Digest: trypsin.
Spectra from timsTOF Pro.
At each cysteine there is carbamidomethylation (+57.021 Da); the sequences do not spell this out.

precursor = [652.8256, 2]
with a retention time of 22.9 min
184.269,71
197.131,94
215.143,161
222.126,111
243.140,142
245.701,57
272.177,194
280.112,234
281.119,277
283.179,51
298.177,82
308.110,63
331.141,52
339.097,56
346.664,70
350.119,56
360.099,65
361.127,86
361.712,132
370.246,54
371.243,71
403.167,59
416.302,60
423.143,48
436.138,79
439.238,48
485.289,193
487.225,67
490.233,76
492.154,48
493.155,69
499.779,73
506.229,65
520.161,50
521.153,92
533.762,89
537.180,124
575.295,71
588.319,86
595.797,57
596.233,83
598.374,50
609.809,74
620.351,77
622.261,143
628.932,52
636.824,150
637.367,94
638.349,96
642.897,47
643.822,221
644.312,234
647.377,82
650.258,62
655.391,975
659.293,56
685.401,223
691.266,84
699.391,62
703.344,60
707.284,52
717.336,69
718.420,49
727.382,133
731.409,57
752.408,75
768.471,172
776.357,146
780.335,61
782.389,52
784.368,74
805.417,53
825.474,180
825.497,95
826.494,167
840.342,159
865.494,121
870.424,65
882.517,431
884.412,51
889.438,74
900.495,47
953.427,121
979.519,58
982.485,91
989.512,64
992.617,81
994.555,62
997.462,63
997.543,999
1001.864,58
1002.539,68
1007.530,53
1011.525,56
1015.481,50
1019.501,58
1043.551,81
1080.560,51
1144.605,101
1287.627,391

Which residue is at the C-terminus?
Arginine (R).

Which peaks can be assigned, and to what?
mz,ion
272.18,y2 +PR
371.24,y3 +V
485.29,y4 +N
598.37,y5 +I
655.39,y6 +G
768.47,y7 +I
825.50,y8 +G
882.52,y9 +G
997.54,y10 +D
1144.61,y11 +F
308.11,b2 +CF
537.18,b5 +DGG
650.26,b6 +I
707.28,b7 +G
865.49,y9-NH3
979.52,y10-H2O
1015.48,b10-H2O
280.11,a2
643.82,precursor-H2O++
644.31,precursor-NH3++

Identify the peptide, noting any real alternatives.
CFDGGIGINVPR [99%]

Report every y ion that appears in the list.
y2, y3, y4, y5, y6, y7, y8, y9, y10 and y11.